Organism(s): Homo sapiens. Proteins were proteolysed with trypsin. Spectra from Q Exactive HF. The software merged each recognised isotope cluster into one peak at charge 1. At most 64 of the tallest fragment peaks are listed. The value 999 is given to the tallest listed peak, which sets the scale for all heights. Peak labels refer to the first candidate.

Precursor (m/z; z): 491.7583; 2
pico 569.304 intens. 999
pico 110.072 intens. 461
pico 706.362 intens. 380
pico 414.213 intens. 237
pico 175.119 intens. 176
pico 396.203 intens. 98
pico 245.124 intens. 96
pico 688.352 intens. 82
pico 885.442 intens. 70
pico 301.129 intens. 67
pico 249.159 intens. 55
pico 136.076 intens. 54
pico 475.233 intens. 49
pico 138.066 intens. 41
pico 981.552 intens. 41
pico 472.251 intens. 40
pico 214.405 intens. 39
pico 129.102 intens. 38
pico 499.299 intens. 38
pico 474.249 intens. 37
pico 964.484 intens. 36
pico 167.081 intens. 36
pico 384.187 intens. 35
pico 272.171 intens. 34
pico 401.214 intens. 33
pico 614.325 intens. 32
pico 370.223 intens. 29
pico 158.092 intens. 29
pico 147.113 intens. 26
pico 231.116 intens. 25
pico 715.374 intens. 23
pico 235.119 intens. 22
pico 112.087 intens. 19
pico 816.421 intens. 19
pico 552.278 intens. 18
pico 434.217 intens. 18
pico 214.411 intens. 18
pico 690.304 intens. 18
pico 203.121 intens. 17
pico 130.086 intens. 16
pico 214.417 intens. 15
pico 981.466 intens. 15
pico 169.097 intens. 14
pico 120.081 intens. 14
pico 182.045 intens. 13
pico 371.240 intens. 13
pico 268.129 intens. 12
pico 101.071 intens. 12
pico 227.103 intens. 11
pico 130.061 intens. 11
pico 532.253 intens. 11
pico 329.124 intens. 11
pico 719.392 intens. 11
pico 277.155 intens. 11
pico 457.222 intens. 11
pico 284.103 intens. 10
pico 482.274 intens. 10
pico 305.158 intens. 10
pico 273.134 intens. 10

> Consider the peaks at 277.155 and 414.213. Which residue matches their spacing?
The difference is 137.058, which corresponds to histidine (H), residue mass 137.059.

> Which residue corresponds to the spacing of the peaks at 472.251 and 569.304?
Difference 97.053, in line with proline (P) (residue mass 97.053).

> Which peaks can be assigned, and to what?
110.072 -> imm H, 112.087 -> imm R-NH3, 136.076 -> imm Y, 158.092 -> y1-NH3, 169.097 -> int PA, 175.119 -> y1, 227.103 -> int PE, 235.119 -> int HP, 249.159 -> a2, 273.134 -> int YH-CO, 277.155 -> b2, 301.129 -> int YH, 384.187 -> y3-NH3, 396.203 -> b3-H2O, 401.214 -> y3, 414.213 -> b3, 472.251 -> y4, 552.278 -> y5-NH3, 569.304 -> y5, 688.352 -> y6-H2O, 706.362 -> y6

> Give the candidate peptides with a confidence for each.
LYHPAPER (confidence 99%)